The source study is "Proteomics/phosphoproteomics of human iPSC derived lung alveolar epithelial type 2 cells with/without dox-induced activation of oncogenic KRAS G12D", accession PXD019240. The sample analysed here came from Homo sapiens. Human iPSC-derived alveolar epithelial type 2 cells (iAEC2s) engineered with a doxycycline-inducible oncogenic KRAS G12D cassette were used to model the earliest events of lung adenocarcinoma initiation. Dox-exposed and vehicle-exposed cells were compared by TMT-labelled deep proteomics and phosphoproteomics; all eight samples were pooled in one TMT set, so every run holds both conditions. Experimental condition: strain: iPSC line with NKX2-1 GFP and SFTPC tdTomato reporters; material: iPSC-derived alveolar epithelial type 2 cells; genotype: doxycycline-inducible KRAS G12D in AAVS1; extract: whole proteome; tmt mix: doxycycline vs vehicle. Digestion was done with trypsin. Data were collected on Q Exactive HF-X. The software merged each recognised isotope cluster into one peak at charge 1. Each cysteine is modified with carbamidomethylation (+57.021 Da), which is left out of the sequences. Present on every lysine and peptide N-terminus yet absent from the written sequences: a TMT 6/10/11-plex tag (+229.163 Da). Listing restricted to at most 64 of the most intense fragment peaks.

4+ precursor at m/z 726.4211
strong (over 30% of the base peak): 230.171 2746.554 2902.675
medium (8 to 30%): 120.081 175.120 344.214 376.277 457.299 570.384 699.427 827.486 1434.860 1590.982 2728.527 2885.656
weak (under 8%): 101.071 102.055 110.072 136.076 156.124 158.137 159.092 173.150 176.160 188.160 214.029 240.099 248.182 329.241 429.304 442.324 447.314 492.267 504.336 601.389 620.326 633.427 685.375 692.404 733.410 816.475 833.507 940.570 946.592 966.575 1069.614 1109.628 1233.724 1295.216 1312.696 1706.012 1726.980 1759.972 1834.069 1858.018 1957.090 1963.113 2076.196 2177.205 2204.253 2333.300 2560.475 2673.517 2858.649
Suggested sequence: NLIEQLEQDKGMVIAETKR, probability 99%
Calculated mass: 2901.6566 Da; Precursor error: -0.5 ppm; Intensity explained: 59%; Cleavages seen: 16 of 18; From protein: Golgin subfamily A member 4 (GOLGA4, Q13439); Residues: 353-371; Neutral mass: 2901.655 Da; Residues the ladder does not order: A15-E16, T17-K18
Annotation: [(175.120, "y(1)"), (633.427, "y(3)"), (833.507, "y(5)"), (946.592, "y(6)"), (1233.724, "y(9)"), (1590.982, "y(10)"), (1706.012, "y(11)"), (1834.069, "y(12)"), (1963.113, "y(13)"), (2076.196, "y(14)"), (2204.253, "y(15)"), (2333.300, "y(16)"), (344.214, "b(1)"), (457.299, "b(2)"), (570.384, "b(3)"), (699.427, "b(4)"), (827.486, "b(5)"), (940.570, "b(6)"), (1069.614, "b(7)"), (1312.696, "b(9)"), (1726.980, "b(11)"), (1858.018, "b(12)"), (1957.090, "b(13)"), (816.475, "y(5)-NH3"), (429.304, "a(2)"), (2902.675, "p"), (101.071, "immonium Q"), (102.055, "immonium E"), (230.171, "cleaved tag")]